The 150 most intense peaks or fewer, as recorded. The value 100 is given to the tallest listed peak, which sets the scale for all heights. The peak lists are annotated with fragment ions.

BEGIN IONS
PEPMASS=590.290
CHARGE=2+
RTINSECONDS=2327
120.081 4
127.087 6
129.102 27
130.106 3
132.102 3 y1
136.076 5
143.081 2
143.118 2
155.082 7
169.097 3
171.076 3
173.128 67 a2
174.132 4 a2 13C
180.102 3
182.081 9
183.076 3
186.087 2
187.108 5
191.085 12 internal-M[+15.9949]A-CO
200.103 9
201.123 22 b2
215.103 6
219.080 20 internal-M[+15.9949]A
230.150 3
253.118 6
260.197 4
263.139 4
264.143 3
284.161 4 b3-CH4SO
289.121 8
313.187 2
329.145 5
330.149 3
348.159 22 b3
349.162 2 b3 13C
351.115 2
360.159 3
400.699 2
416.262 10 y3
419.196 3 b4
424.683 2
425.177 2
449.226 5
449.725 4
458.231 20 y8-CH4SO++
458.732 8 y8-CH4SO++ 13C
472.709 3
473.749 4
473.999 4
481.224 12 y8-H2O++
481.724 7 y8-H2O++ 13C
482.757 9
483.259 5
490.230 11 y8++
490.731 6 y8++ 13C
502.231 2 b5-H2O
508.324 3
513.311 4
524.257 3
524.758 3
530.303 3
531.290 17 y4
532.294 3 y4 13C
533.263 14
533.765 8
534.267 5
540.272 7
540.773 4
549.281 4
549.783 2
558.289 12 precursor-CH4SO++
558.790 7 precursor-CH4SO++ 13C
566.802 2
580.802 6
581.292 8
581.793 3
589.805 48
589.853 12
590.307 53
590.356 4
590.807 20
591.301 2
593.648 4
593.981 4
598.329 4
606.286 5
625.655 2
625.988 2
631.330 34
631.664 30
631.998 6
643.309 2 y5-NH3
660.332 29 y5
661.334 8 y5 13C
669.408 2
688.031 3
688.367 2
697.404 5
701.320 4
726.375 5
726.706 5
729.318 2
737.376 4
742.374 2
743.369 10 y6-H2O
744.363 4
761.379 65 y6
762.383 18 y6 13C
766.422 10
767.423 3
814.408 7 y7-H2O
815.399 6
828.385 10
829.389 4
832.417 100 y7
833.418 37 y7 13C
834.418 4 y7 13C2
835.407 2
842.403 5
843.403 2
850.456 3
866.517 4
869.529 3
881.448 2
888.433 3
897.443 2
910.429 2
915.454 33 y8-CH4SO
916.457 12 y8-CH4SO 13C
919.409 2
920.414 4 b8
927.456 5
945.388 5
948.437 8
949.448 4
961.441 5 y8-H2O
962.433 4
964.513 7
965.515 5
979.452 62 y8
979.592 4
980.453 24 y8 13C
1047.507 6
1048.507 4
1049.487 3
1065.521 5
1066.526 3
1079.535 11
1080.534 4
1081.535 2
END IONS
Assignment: SIM[+15.9949]ATEDRQL, probability 99%
Mods: oxidation on M3 | Formula: C47H82N14O19S | Matched intensity: 51% | Bond coverage: 8 of 9 | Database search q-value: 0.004 | Protein: Carbamoyl-phosphate synthase [ammonia], mitochondrial (CPS1, P31327) | Species: Homo sapiens | Observed mass: 1178.565 Da | Order not fixed by the main ion series: S1-I2

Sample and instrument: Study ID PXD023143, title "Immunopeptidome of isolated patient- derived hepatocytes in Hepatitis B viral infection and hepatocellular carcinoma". The sample derives from Homo sapiens. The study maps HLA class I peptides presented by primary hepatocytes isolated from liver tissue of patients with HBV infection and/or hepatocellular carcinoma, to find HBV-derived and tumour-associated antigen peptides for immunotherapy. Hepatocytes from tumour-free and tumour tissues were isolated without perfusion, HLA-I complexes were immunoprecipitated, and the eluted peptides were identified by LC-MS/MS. Conditions of this sample: extract: HLA-I bound peptides (immunoprecipitation). Peptides analyzed as is, no protease digest. Spectra were recorded on Orbitrap Fusion Lumos using HCD fragmentation.